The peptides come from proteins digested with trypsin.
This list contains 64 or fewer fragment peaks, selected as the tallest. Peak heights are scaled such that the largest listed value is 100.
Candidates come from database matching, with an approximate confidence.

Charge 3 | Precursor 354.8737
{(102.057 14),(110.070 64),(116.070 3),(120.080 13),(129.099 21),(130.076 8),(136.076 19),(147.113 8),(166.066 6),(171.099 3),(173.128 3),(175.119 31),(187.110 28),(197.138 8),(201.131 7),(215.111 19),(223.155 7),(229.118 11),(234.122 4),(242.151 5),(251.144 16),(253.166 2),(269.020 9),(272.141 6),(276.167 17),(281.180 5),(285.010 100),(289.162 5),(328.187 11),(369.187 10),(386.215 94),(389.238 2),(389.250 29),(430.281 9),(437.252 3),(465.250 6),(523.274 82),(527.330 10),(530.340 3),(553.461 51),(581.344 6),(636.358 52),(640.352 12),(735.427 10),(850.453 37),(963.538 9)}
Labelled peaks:
- 386.215: y3
- 523.274: y4
- 110.070: Imm-H
- 636.358: y5
- 850.453: y7
- 175.119: y1
- 328.187: b3
- 229.118: internal-ID
- 369.187: y3-NH3
- 735.427: y6
- 963.538: y8
- 289.162: y2
Top hit: VIDVLHPNR (confidence 0.99)
PTMs: none; Calculated monoisotopic mass: 1061.5982 Da; Mass error: +1.0 ppm; Matched intensity: 47%; Cleavages seen: 8 of 8; Observed mass: 1061.599 Da; Specificity: one end was not made by the enzyme; Order taken from the database: none